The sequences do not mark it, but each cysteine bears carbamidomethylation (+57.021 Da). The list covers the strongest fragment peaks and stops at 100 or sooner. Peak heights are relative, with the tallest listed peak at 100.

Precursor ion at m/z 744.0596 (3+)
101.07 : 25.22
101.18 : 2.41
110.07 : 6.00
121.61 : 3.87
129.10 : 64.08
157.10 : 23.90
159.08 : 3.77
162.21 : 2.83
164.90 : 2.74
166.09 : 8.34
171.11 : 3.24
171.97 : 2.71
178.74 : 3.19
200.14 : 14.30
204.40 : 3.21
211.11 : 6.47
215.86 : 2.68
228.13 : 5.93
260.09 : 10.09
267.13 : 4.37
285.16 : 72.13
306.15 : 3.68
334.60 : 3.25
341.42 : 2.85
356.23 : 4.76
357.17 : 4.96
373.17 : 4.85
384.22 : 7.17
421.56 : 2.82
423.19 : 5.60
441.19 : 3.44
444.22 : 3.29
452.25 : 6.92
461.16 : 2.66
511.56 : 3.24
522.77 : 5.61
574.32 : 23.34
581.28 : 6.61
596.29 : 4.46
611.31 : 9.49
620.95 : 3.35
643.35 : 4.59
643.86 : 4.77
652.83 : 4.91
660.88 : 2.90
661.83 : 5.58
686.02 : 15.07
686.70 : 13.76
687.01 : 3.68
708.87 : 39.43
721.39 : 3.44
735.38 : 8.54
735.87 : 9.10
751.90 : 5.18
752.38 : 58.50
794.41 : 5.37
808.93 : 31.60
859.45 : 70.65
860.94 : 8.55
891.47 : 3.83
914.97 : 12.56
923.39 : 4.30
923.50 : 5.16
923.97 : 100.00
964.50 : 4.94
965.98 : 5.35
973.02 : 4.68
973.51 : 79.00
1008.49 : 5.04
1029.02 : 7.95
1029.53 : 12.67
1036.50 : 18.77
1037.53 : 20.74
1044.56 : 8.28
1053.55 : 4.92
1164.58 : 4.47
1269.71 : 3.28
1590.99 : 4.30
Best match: GVQVETISPGDGRTFPKRGQT, high
Monoisotopic mass: 2229.1502 Da; Mass error: +3.0 ppm; Explained intensity: 68%; Source protein: Peptidyl-prolyl cis-trans isomerase FKBP1A (FKBP1A, P62942); Protein positions: 2-22; Organism: Homo sapiens; Precursor neutral mass: 2229.157 Da; Order taken from the database: G1-V2, P9-D11, G12-T21
Identified fragments: {"Imm-Q": 101.07, "a2": 129.10, "b2": 157.10, "int(VQ-CO)": 200.14, "int(VQ)": 228.13, "b3": 285.16, "a4": 356.23, "int(QVE)": 357.17, "b4": 384.22, "y4-NH3": 444.22, "y10 2+": 574.32, "y13 2+": 708.87, "y14 2+": 752.38, "y15 2+": 808.93, "y16 2+": 859.45, "y17-H2O 2+": 914.97, "y17 2+": 923.97, "y18-H2O 2+": 964.50, "y18 2+": 973.51, "y19-NH3 2+": 1029.02, "y19 2+": 1037.53}

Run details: Biological source: Homo sapiens. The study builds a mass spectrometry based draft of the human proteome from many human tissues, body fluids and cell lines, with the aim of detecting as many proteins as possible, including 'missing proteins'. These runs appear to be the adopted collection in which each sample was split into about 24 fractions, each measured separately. Fragmentation was done with HCD.